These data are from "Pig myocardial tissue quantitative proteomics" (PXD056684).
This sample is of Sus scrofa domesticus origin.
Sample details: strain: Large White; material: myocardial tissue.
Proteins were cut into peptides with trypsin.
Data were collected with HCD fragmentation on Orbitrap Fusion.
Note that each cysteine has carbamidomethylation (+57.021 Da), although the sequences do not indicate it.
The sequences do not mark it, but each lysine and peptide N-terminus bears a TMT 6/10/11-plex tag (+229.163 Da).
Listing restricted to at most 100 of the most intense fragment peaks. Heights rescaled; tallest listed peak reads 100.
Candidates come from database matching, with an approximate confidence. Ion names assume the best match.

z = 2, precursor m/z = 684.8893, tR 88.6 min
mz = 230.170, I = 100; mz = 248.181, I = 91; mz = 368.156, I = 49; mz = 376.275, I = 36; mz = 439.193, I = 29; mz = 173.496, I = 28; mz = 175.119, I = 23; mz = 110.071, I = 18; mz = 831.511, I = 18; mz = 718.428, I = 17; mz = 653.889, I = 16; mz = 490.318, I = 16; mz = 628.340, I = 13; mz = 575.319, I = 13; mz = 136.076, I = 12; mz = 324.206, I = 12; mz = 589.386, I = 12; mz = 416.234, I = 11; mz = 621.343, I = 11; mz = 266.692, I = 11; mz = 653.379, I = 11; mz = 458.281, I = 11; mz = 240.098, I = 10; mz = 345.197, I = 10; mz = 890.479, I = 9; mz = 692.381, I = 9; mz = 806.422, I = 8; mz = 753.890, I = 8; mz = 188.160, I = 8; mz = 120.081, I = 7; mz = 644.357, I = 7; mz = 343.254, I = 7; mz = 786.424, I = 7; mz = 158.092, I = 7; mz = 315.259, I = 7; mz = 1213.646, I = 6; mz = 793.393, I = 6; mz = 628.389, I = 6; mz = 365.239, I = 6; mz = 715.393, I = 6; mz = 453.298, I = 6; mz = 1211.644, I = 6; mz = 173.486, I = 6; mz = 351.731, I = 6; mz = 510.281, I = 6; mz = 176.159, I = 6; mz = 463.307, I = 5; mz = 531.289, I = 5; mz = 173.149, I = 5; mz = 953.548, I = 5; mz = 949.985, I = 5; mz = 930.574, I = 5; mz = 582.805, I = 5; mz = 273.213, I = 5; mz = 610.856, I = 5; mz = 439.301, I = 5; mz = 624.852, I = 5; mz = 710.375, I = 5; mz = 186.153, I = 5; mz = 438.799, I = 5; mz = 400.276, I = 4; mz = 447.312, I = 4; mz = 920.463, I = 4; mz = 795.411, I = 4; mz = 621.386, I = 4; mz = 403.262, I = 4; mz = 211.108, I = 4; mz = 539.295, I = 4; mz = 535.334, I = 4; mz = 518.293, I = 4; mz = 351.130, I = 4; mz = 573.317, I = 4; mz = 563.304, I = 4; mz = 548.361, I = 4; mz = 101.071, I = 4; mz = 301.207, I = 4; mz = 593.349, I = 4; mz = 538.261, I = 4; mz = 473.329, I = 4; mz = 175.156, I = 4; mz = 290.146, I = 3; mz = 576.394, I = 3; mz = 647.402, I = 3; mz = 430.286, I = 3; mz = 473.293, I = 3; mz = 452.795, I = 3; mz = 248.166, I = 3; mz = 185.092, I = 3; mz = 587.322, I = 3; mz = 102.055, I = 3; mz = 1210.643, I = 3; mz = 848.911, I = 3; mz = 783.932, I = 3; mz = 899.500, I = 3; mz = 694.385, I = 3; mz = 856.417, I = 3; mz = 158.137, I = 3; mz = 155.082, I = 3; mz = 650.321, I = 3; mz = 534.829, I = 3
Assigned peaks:
y1 +K 376.275
y2 +S 463.307
y3 +I 576.394
y6 +FTE 953.548
b1 +A 301.207
b2 +D 416.234
b3 +F 563.304
b5 +TE 793.393
a1 273.213
immonium E 102.055
immonium F 120.081
intact tag 230.170
Best candidate: ADFTEISK (prob. 90%)
Chemical formula: C56[13C]8H103N11[15N]2O19; Explained intensity: 20%; Bonds covered: 6 of 7; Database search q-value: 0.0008; Measured neutral mass: 1367.764 Da